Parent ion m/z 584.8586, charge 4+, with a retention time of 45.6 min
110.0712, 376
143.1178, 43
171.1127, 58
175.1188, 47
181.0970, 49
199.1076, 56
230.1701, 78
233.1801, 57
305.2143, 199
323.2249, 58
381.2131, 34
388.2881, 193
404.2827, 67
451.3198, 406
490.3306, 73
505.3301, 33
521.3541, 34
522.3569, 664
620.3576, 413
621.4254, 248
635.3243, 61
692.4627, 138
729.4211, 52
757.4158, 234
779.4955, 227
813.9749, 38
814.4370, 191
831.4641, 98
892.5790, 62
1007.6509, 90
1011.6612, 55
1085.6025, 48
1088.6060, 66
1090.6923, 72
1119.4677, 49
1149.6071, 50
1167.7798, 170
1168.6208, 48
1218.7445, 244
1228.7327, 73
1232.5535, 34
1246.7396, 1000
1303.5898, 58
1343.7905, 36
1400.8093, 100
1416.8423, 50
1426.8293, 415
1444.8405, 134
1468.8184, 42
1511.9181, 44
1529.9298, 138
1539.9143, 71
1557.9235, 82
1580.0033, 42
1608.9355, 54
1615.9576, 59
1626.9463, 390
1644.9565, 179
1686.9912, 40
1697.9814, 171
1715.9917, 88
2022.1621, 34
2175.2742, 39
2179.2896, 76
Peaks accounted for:
110.0712 imm H
143.1178 internal AV-CO
171.1127 internal AV
181.0970 internal PT-H2O
199.1076 internal PT
305.2143 intact tag
404.2827 b1
451.3198 y1
490.3306 internal GK[TMTpro]
505.3301 b2
522.3569 y2
620.3576 b3
621.4254 y3
692.4627 y4
729.4211 a4
757.4158 b4
779.4955 y5
813.9749 b10-H2O++
814.4370 b5
892.5790 y6
1218.7445 a6
1228.7327 b6-H2O
1246.7396 b6
1343.7905 b7
1416.8423 a8
1426.8293 b8-H2O
1444.8405 b8
1529.9298 a9
1539.9143 b9-H2O
1557.9235 b9
1580.0033 y10
1626.9463 b10-H2O
1644.9565 b10
1697.9814 b11-H2O
1715.9917 b11
First choice: [TMTpro]-VTDHGK[TMTpro]PTLSAVAK[TMTpro] (99%)
Modifications: a TMTpro tag on the N-terminus, a TMTpro tag on K6 and a TMTpro tag on K14
Backbone bonds with an ion: 13 of 13
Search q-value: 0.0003
Protein match: Protocadherin 17 (Predicted) (Pcdh17, A6HU20)
Position in protein: 665-678
Taxon: Rattus norvegicus
Measured neutral mass: 2335.405 Da

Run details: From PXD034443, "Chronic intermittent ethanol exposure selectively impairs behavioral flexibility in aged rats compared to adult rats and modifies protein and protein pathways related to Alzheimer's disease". The biological material was derived from Rattus norvegicus. Conditions of this sample: material: hippocampus; time: aged (70 weeks old at start); tmt mix: ethanol gavage and water gavage rats; fraction: 13. Cleaved with trypsin. Instrument | Q Exactive HF.